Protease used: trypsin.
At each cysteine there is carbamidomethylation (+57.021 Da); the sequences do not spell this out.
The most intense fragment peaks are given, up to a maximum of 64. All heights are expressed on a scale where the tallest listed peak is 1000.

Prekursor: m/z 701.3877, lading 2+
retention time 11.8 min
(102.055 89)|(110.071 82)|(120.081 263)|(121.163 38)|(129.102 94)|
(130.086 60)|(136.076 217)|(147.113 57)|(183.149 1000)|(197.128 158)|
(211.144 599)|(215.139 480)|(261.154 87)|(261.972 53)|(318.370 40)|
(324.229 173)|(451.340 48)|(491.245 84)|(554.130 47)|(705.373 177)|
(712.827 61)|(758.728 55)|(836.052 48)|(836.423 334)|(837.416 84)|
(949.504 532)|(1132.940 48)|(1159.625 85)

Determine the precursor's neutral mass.
Applying (m/z − 1.00728) × 2 yields 1400.761 Da.

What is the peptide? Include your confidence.
EIPIIMITTEGGK [99%]

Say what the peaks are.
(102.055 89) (a1)|(110.071 82) (?)|(120.081 263) (?)|(121.163 38) (?)|(129.102 94) (y1-H2O)|
(130.086 60) (y1-NH3)|(136.076 217) (?)|(147.113 57) (y1)|(183.149 1000) (?)|(197.128 158) (?)|
(211.144 599) (?)|(215.139 480) (a2)|(261.154 87) (y3)|(261.972 53) (?)|(318.370 40) (?)|
(324.229 173) (int(IPI))|(451.340 48) (?)|(491.245 84) (y5)|(554.130 47) (?)|(705.373 177) (y7)|
(712.827 61) (?)|(758.728 55) (?)|(836.052 48) (?)|(836.423 334) (y8)|(837.416 84) (y8 13C)|
(949.504 532) (y9)|(1132.940 48) (?)|(1159.625 85) (y11)